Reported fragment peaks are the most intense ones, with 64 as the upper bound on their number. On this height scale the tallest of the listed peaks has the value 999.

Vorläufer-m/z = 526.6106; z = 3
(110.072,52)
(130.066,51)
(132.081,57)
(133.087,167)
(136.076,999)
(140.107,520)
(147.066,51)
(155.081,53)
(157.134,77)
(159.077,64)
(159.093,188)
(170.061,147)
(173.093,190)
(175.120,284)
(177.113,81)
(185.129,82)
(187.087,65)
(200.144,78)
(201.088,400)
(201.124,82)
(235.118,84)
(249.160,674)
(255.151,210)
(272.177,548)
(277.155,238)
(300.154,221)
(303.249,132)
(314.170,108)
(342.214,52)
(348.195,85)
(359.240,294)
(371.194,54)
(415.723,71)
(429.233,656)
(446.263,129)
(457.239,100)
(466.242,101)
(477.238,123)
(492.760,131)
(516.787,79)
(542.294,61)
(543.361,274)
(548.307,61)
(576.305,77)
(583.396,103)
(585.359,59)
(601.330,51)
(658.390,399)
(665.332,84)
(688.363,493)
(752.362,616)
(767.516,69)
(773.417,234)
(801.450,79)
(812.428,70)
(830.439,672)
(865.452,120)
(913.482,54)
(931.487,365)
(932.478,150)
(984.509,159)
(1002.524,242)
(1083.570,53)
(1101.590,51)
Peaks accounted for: 175.120: y1 +R, 359.240: y2 +K(prop), 543.361: y3 +K(prop), 658.390: y4 +D, 773.417: y5 +D, 830.439: y6 +G, 415.723: y6++, 931.487: y7 +T, 466.242: y7++, 1002.524: y8 +A, 1101.590: y9 +V, 277.155: b2 +YL, 348.195: b3 +A, 477.238: b4 +E, 576.305: b5 +V, 342.214: y2-NH3, 812.428: y6-H2O, 913.482: y7-H2O, 457.239: y7-H2O++, 984.509: y8-H2O, 492.760: y8-H2O++, 1083.570: y9-H2O, 542.294: y9-H2O++, 249.160: a2, 548.307: a5, 155.081: int. AT-H2O, 157.134: int. LA-CO, 159.077: int. TG, 173.093: int. AT, 185.129: int. LA, 201.088: int. AE, 300.154: int. DK(prop), 314.170: int. LAE, 371.194: int. AEVA, 136.076: imm Y
Sequence: YLAEVATGDDK(prop)K(prop)R
Reliability: very likely
Modifications: propionylation on K11 and propionylation on K12; Monoisotopic mass: 1576.8097 Da; Bond coverage: 11 of 12; Source protein: 14-3-3 protein sigma (SFN, P31947); Residues: 130-142; Stretches of unproven order: Y1-L2

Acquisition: The sample under study is from Homo sapiens. Experimental condition: strain: U2OS; material: cells (histone gel bands from total extract). Enzyme: trypsin. Mass spectrometer Q Exactive HF, fragmentation HCD.